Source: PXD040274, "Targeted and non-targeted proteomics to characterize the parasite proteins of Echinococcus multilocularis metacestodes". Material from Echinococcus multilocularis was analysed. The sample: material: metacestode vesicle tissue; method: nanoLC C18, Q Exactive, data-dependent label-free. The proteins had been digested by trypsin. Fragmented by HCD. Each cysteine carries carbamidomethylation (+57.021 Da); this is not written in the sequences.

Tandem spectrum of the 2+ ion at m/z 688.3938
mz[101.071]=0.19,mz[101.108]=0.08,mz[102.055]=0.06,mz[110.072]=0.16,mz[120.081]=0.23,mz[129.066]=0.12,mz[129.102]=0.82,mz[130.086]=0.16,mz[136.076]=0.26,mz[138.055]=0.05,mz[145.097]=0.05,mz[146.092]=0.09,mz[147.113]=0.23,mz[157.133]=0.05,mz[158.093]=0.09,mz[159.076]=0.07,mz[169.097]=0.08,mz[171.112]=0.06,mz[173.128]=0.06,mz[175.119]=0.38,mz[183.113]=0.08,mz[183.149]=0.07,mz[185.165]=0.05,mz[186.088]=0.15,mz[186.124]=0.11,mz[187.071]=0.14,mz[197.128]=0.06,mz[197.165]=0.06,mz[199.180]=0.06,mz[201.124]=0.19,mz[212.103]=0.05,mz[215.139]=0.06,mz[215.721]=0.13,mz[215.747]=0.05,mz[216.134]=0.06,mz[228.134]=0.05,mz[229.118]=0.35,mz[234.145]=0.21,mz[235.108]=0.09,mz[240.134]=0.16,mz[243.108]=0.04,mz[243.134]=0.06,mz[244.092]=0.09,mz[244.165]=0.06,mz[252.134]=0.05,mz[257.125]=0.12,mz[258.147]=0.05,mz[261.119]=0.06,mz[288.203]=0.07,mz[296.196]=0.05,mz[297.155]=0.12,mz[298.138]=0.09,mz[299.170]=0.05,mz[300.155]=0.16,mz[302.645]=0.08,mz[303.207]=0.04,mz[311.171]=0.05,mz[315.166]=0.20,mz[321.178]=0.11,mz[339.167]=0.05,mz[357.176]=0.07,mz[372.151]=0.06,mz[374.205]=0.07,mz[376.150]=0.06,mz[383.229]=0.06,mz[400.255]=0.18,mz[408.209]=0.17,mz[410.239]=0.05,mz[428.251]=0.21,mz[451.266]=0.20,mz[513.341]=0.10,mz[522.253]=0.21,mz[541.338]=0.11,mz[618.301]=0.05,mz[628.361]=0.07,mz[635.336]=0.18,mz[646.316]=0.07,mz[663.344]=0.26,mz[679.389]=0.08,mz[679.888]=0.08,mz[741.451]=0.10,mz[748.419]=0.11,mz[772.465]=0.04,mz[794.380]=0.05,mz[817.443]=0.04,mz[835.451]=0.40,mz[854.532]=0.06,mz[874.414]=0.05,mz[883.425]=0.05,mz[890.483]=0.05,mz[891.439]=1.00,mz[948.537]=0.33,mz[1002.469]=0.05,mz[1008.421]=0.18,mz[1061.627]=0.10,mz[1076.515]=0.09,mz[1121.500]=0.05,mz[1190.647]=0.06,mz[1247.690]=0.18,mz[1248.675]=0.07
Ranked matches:
  KGEILSLLNSSSK - secure, 99%
PTMs: none | Molecular formula: C59H106N16O21 | Monoisotopic mass: 1374.7718 Da | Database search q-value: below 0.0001 | Source protein: Spectrin alpha actinin (EmuJ_000151600, A0A087VZH0) | Position in protein: 1006-1018 | Residues whose order the peaks leave open: none
Fragment ions:
a1	101.108
E immonium	102.055
y1-H2O	129.102
y1-NH3	130.086
y1	147.113
b2-NH3	169.097
b2	186.124
y2-H2O	216.134
y2	234.145
b3-H2O	297.155
b3-NH3	298.138
b3	315.166
y3	321.178
a4	400.255
y4	408.209
b4-H2O	410.239
b4	428.251
a5	513.341
y5	522.253
b5	541.338
b6	628.361
y6	635.336
p-H2O^2	679.389
p-NH3^2	679.888
b7	741.451
y7	748.419
y8-H2O	817.443
y8	835.451
b8	854.532
y9	948.537
y10	1061.627
y12	1247.690
Looks chimeric with: LDAGQPMPDYLR/2 at m/z 688.34, with y1 175.119, b2 229.118, y2 288.203, b3 300.155, b4 357.176, y3 451.266, y5 663.344, y7 891.439, y9 1076.515